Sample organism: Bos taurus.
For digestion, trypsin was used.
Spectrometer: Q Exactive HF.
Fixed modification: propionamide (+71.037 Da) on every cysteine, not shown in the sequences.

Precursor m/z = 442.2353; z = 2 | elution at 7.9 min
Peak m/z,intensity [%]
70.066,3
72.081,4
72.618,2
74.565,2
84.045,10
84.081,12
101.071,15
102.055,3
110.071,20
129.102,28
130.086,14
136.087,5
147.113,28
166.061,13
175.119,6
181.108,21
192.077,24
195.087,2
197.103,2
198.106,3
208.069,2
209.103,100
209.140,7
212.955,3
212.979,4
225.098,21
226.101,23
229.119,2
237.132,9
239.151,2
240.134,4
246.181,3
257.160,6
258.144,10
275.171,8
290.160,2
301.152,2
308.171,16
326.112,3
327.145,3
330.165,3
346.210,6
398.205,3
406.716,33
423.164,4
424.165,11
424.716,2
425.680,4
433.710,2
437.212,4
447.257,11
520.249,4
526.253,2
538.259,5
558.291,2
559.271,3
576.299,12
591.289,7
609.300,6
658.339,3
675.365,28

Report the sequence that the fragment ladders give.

Precursor record: m/z 442.2353 | charge 2+ | neutral mass 882.456 Da.

From a start of water plus a proton (19.018), the y ions read from the C-terminal end:
y1 147.113: +128.095 = K
y2 275.171: +128.058 = Q
y3 346.210: +71.039 = A
y4 447.257: +101.047 = T
y5 576.299: +129.042 = E
y6 675.365: +99.066 = V
MH+ exceeds the last y ion by 208.10, corresponding to a gap, perhaps A + H

From a start of one proton (1.007), the b ions read from the N-terminal end:
b2 209.103: +208.096 = a gap, perhaps A + H
b3 308.171: +99.068 = V
b4 437.212: +129.041 = E
b5 538.259: +101.047 = T
b6 609.300: +71.041 = A
From the final b ion to the full peptide (MH+, water subtracted): 256.15 = a gap, perhaps K + Q

So far the sequence reads [208.096 Da]VETAQK, with masses in place of the unread parts.

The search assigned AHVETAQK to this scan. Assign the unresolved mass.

208.096 Da is AH, whose residues add up to 208.096.
Calculated mass 882.456 Da; observed 882.456 Da.

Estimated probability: 0.99
Peak labels: 209.103 [b2], 406.716 [y7^2+], 129.102 [y1-H2O], 147.113 [y1], 675.365 [y6], 181.108 [a2], 110.071 [imm(H)], 308.171 [b3], 101.071 [imm(Q)], 130.086 [y1-NH3], 576.299 [y5], 84.081 [imm(K-NH3)], 447.257 [y4], 84.045 [imm(E-H2O)], 258.144 [y2-NH3], 237.132 [internal HV], 275.171 [y2], 591.289 [b6-H2O], 209.140 [internal HV-CO], 257.160 [y2-H2O], 346.210 [y3], 609.300 [b6], 538.259 [b5], 437.212 [b4], 520.249 [b5-H2O], 72.081 [imm(V)], 102.055 [imm(E)], 330.165 [internal VET], 398.205 [y7-NH3^2+], 559.271 [y5-NH3], 658.339 [y6-NH3], 229.119 [internal VE], 301.152 [internal TAQ], 290.160 [b3-H2O], 558.291 [y5-H2O]